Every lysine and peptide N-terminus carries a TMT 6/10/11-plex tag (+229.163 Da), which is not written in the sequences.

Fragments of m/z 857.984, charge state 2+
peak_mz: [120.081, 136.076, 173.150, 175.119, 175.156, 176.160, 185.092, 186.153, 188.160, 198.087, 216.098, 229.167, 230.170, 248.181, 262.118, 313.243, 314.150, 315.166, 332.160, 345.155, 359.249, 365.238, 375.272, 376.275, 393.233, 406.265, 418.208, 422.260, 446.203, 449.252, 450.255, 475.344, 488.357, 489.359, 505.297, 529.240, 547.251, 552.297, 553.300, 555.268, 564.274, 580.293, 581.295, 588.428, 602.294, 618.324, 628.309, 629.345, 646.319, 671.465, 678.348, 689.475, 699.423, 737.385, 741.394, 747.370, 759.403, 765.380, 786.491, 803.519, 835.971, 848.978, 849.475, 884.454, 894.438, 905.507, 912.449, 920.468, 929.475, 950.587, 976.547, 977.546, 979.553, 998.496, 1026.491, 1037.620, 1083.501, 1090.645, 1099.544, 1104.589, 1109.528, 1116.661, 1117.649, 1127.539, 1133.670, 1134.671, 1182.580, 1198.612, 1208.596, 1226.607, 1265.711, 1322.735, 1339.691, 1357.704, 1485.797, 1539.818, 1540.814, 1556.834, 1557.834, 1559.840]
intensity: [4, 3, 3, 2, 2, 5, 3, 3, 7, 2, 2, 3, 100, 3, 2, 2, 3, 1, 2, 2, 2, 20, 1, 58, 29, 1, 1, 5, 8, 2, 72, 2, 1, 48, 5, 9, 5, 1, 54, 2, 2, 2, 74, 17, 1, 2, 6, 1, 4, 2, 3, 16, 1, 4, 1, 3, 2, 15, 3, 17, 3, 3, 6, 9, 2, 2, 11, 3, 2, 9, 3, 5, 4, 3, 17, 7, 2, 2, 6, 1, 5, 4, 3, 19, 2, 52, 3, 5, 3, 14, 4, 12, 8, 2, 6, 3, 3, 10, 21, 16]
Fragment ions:
376.275 → y1 +K
489.359 → y2 +L
588.428 → y3 +V
689.475 → y4 +T
803.519 → y5 +N
950.587 → y6 +F
1037.620 → y7 +S
1134.671 → y8 +P
1265.711 → y9 +M
1322.735 → y10 +G
393.233 → b1 +Y
450.255 → b2 +G
581.295 → b3 +M
678.348 → b4 +P
765.380 → b5 +S
912.449 → b6 +F
1026.491 → b7 +N
1127.539 → b8 +T
1226.607 → b9 +V
1339.691 → b10 +L
359.249 → y1-17
671.465 → y4-18
786.491 → y5-17
1116.661 → y8-18
1117.649 → y8-17
747.370 → b5-18
894.438 → b6-18
1109.528 → b8-18
1208.596 → b9-18
365.238 → a1
422.260 → a2
553.300 → a3
737.385 → a5
884.454 → a6
998.496 → a7
1099.544 → a8
1198.612 → a9
848.978 → prec-18^2+
849.475 → prec-17^2+
185.092 → internal-PS
198.087 → internal-NT-18
216.098 → internal-NT
262.118 → internal-FN
314.150 → internal-PSF-18
315.166 → internal-NTV
332.160 → internal-PSF
446.203 → internal-PSFN
547.251 → internal-PSFNT
646.319 → internal-PSFNTV
120.081 → imm. F
136.076 → imm. Y
230.170 → cleaved tag
Interpretation: YGMPSFNTVLK (0.99)
Mods: only the fixed ones | Elemental formula: C74[13C]8H129N15[15N]2O20S | Bonds covered: 10 of 10 | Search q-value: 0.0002 | Stretches of unproven order: none

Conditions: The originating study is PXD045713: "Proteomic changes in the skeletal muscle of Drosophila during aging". Sample species: Drosophila melanogaster. Sample conditions: run type: fraction series; strain: w1118; material: thorax (skeletal muscle), male; mixed conditions: age 1 week and 8 weeks; fraction: 12. Enzyme: trypsin. The peptide ions were fragmented by HCD; the mass spectrometer was Orbitrap Fusion.